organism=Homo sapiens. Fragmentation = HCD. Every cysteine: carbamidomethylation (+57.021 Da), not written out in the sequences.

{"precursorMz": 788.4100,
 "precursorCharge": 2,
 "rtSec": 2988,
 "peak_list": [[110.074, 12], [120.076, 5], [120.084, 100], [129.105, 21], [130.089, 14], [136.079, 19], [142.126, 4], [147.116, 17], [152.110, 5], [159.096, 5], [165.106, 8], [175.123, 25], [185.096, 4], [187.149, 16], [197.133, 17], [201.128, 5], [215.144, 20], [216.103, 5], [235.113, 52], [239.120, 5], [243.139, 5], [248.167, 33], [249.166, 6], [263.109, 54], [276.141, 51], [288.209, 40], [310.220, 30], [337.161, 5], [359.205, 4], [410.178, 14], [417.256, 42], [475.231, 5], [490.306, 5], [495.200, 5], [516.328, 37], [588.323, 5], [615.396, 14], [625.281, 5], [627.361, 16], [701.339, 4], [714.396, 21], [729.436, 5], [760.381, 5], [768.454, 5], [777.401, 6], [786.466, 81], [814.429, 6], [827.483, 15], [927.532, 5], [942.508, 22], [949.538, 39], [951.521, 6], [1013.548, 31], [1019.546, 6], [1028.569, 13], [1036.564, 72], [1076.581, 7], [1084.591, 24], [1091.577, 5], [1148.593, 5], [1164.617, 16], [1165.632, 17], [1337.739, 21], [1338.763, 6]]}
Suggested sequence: HTPGVAADLSHIETK
Certainty: 0.60
Observed mass: 1574.805 Da
Identified fragments:
942.508  y8
1165.632  y11-H2O
110.074  immonium H
475.231  b10^2